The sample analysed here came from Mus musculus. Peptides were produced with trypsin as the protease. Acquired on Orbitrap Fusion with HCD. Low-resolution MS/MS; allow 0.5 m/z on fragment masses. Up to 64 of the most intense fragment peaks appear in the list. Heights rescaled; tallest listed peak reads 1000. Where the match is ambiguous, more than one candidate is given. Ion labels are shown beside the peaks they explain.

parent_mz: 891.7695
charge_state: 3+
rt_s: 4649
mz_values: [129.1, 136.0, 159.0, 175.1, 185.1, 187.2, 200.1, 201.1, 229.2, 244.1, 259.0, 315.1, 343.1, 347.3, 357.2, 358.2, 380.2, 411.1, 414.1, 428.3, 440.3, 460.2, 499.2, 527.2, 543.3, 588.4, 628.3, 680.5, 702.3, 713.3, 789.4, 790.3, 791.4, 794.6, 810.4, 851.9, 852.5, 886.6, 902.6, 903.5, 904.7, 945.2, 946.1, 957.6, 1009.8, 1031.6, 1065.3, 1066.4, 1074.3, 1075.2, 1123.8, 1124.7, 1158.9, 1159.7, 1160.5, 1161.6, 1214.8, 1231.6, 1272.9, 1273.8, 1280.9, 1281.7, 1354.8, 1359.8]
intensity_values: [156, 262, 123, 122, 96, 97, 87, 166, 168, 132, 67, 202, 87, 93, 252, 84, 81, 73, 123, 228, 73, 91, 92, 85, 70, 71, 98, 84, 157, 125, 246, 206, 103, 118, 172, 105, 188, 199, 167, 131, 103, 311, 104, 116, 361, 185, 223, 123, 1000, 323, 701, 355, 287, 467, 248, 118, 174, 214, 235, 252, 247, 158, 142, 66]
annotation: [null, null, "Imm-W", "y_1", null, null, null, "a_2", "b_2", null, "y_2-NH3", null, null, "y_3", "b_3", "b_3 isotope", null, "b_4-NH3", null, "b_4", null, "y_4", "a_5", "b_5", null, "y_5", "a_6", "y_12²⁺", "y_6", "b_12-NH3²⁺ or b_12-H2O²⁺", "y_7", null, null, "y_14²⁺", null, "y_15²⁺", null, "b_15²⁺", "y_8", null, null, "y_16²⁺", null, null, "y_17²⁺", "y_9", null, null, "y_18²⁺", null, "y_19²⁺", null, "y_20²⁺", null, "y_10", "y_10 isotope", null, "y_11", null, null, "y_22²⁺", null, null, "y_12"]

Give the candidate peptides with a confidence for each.
IDQAVEEWDVEKAEELSNQLATR (confident, 99%)

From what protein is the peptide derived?
Protein FAM204A (Fam204a, Q8C6C7), residues 161 to 183.

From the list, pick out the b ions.
b2, b3, b4, b5 and b15.

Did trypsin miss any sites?
1 missed, following K12.